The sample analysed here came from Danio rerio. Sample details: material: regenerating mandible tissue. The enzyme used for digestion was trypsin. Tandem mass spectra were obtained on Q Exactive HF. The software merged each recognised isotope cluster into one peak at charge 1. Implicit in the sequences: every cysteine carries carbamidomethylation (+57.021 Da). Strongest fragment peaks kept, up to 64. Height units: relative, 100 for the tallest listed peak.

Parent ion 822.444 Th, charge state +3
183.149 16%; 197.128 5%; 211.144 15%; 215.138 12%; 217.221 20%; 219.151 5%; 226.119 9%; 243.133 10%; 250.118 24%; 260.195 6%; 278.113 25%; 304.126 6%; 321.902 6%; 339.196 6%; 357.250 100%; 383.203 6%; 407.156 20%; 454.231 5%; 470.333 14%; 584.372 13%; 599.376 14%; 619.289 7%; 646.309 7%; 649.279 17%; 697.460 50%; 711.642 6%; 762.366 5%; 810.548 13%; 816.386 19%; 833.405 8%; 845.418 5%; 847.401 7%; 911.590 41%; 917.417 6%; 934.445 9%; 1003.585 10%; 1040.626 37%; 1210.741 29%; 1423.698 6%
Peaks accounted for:
ion	m/z
y2 +IK	260.195
y3 +P	357.250
y4 +I	470.333
y5 +N	584.372
y6 +L	697.460
y7 +L	810.548
y8 +T	911.590
y9 +E	1040.626
y11 +GL	1210.741
b2 +NY	278.113
b3 +E	407.156
b5 +LE	649.279
b6 +L	762.366
b7 +A	833.405
b8 +T	934.445
b7-NH3	816.386
b8-NH3	917.417
a2	250.118
int IP-CO	183.149
int TL-H2O	197.128
int IP	211.144
int TL	215.138
int EL	243.133
Interpretation: NYELELATYSAGLETLLNIPIK
Estimated confidence: 0.99
PTMs: none
Calculated monoisotopic mass: 2464.3101 Da
Share of listed intensity explained: 80%
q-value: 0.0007
Protein: Desmoplakin-B (dspb, A0A8M9PQ61)
Residues: 442-463
Species: Danio rerio
Precursor neutral mass: 2464.310 Da
Order taken from the database: N1-Y2, L4-E5, Y9-A11, G12-L13, I21-K22